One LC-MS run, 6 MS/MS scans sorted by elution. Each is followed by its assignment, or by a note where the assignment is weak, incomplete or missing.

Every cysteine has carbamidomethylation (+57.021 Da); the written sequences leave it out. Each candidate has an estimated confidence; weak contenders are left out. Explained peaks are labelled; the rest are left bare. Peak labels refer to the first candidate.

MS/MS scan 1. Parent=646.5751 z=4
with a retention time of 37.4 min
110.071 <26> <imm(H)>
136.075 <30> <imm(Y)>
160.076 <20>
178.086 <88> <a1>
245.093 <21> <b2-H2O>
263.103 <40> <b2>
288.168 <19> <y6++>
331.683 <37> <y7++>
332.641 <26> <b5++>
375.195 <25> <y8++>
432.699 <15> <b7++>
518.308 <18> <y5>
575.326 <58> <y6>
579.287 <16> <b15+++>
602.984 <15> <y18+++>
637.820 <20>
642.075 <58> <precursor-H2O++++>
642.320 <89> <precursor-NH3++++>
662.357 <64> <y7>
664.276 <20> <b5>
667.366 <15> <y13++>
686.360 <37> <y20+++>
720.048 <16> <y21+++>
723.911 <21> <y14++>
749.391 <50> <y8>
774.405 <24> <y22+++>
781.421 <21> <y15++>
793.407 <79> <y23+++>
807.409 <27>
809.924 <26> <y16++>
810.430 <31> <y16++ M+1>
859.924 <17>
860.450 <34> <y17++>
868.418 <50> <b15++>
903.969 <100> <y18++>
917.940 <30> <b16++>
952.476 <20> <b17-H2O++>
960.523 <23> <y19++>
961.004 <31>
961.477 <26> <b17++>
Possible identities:
- [Acetyl]-YGYTHLSTGDLLRSEVSSGSARGK, very high, 99%
PTMs: acetylation on the N-terminus

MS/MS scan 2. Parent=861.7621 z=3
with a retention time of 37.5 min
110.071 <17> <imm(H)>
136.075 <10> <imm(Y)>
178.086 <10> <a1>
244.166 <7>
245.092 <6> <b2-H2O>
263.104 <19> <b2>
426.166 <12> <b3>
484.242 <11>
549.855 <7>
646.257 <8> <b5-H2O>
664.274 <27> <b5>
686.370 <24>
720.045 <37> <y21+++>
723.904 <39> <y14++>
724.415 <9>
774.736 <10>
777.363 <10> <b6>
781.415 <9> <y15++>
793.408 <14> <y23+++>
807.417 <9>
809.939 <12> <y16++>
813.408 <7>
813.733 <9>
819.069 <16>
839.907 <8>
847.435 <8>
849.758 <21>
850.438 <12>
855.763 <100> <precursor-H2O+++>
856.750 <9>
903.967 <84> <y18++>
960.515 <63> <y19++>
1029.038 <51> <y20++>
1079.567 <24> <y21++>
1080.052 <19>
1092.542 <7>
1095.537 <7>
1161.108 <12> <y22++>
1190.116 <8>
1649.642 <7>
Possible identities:
- [Acetyl]-YGYTHLSTGDLLRSEVSSGSARGK, high, 90%
PTMs: acetylation on the N-terminus

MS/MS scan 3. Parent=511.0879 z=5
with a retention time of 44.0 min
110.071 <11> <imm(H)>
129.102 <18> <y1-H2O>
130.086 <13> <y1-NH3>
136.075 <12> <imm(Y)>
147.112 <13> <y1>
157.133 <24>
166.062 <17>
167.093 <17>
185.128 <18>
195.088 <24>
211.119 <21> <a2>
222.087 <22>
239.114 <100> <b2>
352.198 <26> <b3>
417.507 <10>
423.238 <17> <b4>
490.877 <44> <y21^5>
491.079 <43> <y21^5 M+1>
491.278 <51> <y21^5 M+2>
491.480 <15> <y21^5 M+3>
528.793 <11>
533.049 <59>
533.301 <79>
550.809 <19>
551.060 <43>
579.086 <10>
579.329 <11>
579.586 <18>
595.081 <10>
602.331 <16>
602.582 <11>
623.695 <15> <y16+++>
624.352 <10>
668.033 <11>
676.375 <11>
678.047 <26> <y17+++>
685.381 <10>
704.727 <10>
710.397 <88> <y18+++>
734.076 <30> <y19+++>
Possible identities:
- THLAPYSDELRQRLAARLEALK, high, 90%
PTMs: none

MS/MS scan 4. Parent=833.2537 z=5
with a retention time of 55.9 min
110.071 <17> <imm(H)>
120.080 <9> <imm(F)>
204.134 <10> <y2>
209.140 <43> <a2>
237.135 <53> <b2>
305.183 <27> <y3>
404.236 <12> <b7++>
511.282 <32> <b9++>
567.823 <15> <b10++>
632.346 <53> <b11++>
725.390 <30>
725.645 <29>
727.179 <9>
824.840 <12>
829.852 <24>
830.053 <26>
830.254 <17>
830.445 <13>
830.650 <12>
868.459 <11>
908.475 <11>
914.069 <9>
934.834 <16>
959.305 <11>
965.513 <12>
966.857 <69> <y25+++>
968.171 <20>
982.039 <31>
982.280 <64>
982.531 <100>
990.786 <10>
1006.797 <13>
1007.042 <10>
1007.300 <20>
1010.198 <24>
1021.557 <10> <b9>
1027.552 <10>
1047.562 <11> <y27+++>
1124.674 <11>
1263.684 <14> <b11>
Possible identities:
- HVPRAVFVDLEPTVIDEVRTGTYRQLFHPEQLITGK picked at isotope +1, low, 60%

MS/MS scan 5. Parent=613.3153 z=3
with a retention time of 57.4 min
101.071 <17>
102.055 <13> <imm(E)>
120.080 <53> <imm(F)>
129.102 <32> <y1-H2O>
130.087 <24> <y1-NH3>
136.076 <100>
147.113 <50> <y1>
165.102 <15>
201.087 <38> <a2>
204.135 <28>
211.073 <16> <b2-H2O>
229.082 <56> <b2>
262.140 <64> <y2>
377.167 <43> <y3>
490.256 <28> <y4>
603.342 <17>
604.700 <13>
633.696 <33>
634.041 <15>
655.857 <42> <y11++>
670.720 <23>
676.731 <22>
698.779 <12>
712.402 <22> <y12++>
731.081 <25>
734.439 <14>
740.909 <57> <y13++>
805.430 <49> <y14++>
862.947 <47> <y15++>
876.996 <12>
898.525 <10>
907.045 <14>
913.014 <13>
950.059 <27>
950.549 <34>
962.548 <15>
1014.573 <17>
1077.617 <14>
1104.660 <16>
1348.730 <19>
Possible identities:
- [Acetyl]-ADEGISFRGLFIIDDK, very high, 99%
PTMs: acetylation on the N-terminus

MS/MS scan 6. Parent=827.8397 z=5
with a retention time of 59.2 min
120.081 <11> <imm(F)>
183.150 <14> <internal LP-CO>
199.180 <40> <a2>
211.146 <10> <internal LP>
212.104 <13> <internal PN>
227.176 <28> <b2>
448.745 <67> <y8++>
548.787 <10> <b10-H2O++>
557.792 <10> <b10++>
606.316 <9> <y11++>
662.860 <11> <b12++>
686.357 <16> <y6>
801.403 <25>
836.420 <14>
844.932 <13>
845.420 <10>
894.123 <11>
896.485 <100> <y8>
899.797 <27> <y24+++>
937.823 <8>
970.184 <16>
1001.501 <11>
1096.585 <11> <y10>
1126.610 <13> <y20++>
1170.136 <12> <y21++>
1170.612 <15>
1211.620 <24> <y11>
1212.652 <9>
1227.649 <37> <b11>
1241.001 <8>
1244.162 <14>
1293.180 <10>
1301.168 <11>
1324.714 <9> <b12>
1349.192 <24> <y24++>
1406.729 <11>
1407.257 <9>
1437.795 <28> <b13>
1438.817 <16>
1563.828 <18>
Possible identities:
- LLEGEESRISLPLPNFSSLNLRETNLDSLPLVDTHSK picked at isotope +1, low, 50%
- LLEGEESRISLPLPNFSSLNLRETN[Deamidated]LDSLPLVDTHSK, very low, 20%
- LLEGEESRISLPLPNFSSLN[Deamidated]LRETNLDSLPLVDTHSK, very low, 10%

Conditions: The sample originates from Homo sapiens. The protease here was trypsin. How were the ions fragmented? By HCD.